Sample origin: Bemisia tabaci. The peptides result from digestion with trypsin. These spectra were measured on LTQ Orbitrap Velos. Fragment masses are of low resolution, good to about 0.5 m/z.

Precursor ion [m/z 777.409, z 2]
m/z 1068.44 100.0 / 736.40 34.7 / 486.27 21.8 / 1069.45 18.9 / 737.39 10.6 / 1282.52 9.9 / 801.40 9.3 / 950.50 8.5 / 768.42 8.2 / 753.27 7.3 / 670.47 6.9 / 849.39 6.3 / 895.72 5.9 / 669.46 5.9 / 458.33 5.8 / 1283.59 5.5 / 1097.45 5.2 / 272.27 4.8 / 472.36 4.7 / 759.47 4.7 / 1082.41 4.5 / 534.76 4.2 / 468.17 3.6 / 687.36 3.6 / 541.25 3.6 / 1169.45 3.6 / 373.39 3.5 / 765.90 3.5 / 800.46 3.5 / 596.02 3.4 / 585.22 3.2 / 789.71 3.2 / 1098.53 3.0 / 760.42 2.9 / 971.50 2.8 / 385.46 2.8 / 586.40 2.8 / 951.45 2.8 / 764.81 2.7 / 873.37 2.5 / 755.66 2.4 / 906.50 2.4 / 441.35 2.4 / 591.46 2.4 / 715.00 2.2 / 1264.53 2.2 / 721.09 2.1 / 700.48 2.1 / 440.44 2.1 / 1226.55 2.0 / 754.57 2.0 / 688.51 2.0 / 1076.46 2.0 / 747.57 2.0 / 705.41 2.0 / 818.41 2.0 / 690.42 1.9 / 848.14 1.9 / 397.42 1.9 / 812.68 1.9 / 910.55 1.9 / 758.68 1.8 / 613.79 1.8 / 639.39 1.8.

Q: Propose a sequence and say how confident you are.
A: GAEDIPGLTDISIPR, near certain, 99%

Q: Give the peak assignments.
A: [(1068.44, "y10"), (486.27, "b5 or y9++"), (1069.45, "y10 isotope"), (1282.52, "b13"), (801.40, "y7"), (768.42, "prec-H2O++"), (753.27, "b8"), (1283.59, "b13 isotope"), (272.27, "y2"), (472.36, "y4"), (1082.41, "b11"), (534.76, "y10++"), (468.17, "b5-H2O"), (1169.45, "b12"), (585.22, "y5"), (971.50, "y9"), (591.46, "y11++"), (1264.53, "b13-H2O"), (700.48, "y6")]